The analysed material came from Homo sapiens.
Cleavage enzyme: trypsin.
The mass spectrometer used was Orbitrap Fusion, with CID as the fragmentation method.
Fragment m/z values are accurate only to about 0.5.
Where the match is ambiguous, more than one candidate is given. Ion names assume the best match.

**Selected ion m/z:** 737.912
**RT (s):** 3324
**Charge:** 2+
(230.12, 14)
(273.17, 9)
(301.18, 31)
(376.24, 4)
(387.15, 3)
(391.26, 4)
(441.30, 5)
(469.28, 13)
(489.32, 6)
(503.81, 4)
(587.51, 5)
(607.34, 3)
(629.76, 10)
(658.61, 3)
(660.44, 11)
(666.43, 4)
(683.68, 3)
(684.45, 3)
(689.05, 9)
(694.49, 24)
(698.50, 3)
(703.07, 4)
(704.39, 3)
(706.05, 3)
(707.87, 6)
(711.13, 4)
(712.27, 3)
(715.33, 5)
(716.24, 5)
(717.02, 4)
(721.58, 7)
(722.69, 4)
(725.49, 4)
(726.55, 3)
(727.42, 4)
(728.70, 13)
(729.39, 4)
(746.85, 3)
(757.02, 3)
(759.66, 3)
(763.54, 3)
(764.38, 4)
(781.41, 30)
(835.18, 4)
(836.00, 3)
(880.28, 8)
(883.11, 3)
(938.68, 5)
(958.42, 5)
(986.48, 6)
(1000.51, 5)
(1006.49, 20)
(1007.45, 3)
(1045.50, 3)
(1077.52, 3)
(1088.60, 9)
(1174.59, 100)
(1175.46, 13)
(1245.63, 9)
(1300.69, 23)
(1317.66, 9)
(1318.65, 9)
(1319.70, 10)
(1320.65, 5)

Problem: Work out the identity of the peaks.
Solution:
mz,ion
1174.59,y11
301.18,b1
781.41,y7
694.49,b5
1300.69,b11
1006.49,y9
1175.46,y11+i
728.70,parent-H2O(2+)
469.28,b3
1088.60,b9
273.17,a1
958.42,b8-NH3
441.30,a3
503.81,y9(2+)
764.38,y7-NH3
391.26,y7(2+)
387.15,y3
1007.45,y9+i
684.45,y6
1077.52,y10

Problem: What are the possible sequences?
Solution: [TMT6plex]-APAPQPPSLPDR
Confidence: very strong, 99%

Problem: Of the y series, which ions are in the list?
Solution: y3, y6, y7, y9, y10 and y11.

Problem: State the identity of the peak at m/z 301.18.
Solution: m/z 301.18 corresponds to b1, i.e. the first residue (A), charge 1+.